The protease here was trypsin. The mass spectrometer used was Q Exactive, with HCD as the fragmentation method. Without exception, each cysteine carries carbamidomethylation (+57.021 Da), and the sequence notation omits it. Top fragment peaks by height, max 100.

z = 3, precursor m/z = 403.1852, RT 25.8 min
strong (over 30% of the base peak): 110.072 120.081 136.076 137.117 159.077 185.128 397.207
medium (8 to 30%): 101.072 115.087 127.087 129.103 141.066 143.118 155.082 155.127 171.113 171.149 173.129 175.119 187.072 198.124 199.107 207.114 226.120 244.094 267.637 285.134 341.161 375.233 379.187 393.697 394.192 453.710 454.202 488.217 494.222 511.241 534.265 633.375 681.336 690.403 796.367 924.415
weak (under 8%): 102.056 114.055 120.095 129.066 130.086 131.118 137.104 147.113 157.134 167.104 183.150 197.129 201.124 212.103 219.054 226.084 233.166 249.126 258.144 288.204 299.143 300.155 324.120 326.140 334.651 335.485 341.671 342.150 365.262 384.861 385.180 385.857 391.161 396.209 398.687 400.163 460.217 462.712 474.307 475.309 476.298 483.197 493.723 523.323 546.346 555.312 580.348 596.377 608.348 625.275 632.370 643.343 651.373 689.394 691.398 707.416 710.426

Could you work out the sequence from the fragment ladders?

The precursor ion at m/z 403.1852 carries charge 3+, so its neutral mass is 1206.534 Da.

y series, read from the C-terminus, starting from water plus a proton (19.018):
y1 185.128: +166.110 = R(+10.01)
y2 300.155: +115.027 = D
y3 397.207: +97.052 = P
y4 534.265: +137.058 = H
y5 681.336: +147.071 = F
y6 796.367: +115.031 = D
y7 924.415: +128.048 = Q
Subtract the last y ion from the whole peptide (MH+): 283.13 = a gap that may be P + W (this step gives no order)

These singly charged ions give only part of the sequence: <gap 283.13>QDFHPDR(+10).

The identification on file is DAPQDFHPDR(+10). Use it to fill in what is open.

DAP accounts for the 283.13 gap (calc. 283.117).
The whole peptide comes to 1206.529 Da, against 1206.534 measured.

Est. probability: 99%
Ion assignments: y1 = 185.128, y2 = 300.155, y3 = 397.207, y3++ = 199.107, y4 = 534.265, y4++ = 267.637, y5 = 681.336, y6 = 796.367, y6++ = 398.687, y7 = 924.415, y7++ = 462.712, y8++ = 511.241, y8+++ = 341.161, b2 = 187.072, y7-H2O++ = 453.710, y7-NH3++ = 454.202, a2 = 159.077, int. PQ-CO = 198.124, int. PQ = 226.120, int. QD = 244.094, int. FH = 285.134, int. QDF = 391.161, int. DFH = 400.163, int. PQDF = 488.217, int. PQDFH = 625.275, imm Q = 101.072, imm H = 110.072, imm F = 120.081